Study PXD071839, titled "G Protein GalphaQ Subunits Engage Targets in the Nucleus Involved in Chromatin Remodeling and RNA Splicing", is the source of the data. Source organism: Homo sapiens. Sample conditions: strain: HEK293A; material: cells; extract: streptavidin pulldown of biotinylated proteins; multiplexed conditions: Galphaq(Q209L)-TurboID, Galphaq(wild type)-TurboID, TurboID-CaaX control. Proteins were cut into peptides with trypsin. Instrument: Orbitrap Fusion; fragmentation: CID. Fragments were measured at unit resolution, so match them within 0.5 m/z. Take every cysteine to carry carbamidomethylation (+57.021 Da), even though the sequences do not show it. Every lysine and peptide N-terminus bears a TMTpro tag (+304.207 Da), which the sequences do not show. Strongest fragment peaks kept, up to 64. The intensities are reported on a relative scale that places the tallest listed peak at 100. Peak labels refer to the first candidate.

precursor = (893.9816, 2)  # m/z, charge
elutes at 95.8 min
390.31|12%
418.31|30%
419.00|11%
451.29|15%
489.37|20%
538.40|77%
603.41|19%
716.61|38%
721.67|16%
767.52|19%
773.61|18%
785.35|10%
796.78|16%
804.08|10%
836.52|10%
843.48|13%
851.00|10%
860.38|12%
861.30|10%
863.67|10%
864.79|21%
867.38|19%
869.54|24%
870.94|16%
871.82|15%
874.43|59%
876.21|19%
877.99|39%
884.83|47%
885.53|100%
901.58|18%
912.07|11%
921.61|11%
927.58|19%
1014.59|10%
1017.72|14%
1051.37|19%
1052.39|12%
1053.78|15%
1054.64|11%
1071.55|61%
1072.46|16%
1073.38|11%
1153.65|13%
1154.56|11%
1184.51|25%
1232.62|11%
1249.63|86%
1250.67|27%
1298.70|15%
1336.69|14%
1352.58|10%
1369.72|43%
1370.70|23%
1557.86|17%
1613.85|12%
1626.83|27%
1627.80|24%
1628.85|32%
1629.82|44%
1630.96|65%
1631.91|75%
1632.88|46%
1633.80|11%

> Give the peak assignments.
y1 +K 451.29, y2 +S 538.40, y4 +ND 767.52, y5 +C 927.58, y6 +S 1014.59, y7 +G 1071.55, y8 +L 1184.51, y9 +N 1298.70, y10 +A 1369.72, b1 +I 418.31, b2 +A 489.37, b3 +N 603.41, b4 +L 716.61, b5 +G 773.61, b9 1249.63, b10 +S 1336.69, b6-NH3 843.48, b9-NH3 1232.62, a1 390.31, parent-H2O++ 884.83, y7 iso1 1072.46, b9 iso1 1250.67, y10 iso1 1370.70

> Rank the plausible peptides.
1) IANLGSCNDSK (prob. 0.99)